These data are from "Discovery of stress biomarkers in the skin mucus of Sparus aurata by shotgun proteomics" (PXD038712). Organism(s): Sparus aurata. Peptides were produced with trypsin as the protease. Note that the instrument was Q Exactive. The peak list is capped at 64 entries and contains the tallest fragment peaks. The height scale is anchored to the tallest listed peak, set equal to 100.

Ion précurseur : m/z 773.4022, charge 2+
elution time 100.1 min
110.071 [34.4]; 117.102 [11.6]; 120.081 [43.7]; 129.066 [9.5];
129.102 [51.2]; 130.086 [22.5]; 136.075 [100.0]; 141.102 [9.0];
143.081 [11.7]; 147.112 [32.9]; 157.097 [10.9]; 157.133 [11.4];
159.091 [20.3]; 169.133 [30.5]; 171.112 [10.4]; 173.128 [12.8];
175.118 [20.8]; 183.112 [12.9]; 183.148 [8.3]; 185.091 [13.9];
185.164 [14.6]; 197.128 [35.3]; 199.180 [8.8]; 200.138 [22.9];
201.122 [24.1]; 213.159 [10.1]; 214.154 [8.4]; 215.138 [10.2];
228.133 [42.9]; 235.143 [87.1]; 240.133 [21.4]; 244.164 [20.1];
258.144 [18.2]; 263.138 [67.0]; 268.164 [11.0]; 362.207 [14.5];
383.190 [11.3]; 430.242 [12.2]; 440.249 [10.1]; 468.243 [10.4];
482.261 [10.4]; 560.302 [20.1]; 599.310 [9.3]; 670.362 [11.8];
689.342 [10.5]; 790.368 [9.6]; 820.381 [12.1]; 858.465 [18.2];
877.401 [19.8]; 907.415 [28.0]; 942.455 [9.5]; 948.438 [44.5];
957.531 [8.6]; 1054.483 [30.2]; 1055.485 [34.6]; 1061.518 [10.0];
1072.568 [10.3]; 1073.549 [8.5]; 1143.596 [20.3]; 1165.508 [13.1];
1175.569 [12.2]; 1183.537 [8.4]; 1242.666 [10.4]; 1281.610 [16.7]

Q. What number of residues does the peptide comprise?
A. 15 amino acid residues.

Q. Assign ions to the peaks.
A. 147.112 (y1), 244.164 (y2), 430.242 (y3), 790.368 (y7), 877.401 (y8), 948.438 (y9), 1061.518 (y10), 1175.569 (y11), 201.122 (b2), 258.144 (b3), 129.102 (y1-H2O), 130.086 (y1-NH3), 183.112 (b2-H2O), 240.133 (b3-H2O), 468.243 (b5-NH3), 173.128 (a2), 159.091 (imm. W)

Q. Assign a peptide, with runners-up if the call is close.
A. LSGLNIASSSADWPK
Confidence in the match: secure, 99%

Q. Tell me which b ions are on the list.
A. b2 and b3.

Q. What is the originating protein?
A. Solute carrier family 3 member 2a (LOC115589768, A0A671YZB2), residues 337 to 351.